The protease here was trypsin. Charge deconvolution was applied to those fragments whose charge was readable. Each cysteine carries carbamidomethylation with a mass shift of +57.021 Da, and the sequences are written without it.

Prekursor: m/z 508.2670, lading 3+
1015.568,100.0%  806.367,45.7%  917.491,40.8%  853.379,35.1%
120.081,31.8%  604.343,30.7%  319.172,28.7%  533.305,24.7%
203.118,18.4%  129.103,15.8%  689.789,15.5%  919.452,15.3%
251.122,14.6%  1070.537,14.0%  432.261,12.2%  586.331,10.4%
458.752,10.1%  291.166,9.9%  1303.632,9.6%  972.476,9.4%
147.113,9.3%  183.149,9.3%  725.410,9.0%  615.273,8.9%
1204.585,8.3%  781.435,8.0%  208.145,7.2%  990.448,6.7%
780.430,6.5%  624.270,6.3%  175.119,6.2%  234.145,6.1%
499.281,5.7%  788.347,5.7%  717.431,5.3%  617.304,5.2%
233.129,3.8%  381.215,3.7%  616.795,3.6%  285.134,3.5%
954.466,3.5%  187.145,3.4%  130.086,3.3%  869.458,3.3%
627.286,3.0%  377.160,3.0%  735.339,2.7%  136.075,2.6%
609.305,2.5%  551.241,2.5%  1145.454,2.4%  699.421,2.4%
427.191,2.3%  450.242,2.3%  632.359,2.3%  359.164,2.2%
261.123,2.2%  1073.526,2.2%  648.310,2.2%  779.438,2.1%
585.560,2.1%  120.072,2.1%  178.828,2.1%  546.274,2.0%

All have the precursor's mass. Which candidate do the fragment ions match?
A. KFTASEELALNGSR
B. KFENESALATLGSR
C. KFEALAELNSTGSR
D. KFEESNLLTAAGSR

Option B, KFENESALATLGSR. How many b and y ions match? 2 for A, 11 for B, 2 for C and 3 for D.

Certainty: high
Fragment ions: immonium F (120.08), y1 (175.12), b4-H2O²⁺ (251.12), y3 (319.17), b6-H2O²⁺ (359.16), y4 (432.26), y5 (533.31), b10²⁺ (546.27), y6-H2O (586.33), y6 (604.34), b5 (648.31), y7-H2O (699.42), y7 (717.43), b6 (735.34), b7-H2O (788.35), b7 (806.37), b8 (919.45), b9-H2O (972.48), b10-H2O (1073.53)